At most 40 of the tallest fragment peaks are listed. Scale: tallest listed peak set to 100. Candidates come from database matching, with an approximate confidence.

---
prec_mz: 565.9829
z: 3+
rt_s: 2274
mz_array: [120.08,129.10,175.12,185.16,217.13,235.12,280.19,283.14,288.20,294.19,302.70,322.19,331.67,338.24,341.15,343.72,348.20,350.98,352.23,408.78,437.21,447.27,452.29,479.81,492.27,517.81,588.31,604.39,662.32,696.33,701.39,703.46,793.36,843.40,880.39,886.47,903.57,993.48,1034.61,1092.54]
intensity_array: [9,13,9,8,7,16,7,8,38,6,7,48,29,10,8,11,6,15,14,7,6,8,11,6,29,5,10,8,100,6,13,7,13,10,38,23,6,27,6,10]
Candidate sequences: {"KKPHIVISMPQDFR": "99%"}
Calculated mass: 1694.9290 Da | Mass error: -1.3 ppm | Protein match: Partitioning defective 6 homolog beta (PARD6B, Q9BYG5) | Organism: Homo sapiens
Fragment assignments:
m/z 175.12: y_1
m/z 322.19: y_2
m/z 437.21: y_3
m/z 283.14: y_4^2
m/z 662.32: y_5
m/z 331.67: y_5^2
m/z 793.36: y_6
m/z 880.39: y_7
m/z 993.48: y_8
m/z 1092.54: y_9
m/z 129.10: b_2^2
m/z 604.39: b_5
m/z 302.70: b_5^2
m/z 703.46: b_6
m/z 352.23: b_6^2
m/z 408.78: b_7^2
m/z 903.57: b_8
m/z 452.29: b_8^2
m/z 1034.61: b_9
m/z 517.81: b_9^2
m/z 294.19: b_5-NH3^2
m/z 343.72: b_6-NH3^2
m/z 235.12: internal-PH
m/z 341.15: internal-PQD
m/z 348.20: internal-PHI
m/z 447.27: internal-PHIV
m/z 120.08: Imm-F

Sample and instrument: Sample source (organism): Homo sapiens. Proteins were subjected to digestion with trypsin. The spectra were recorded with HCD fragmentation.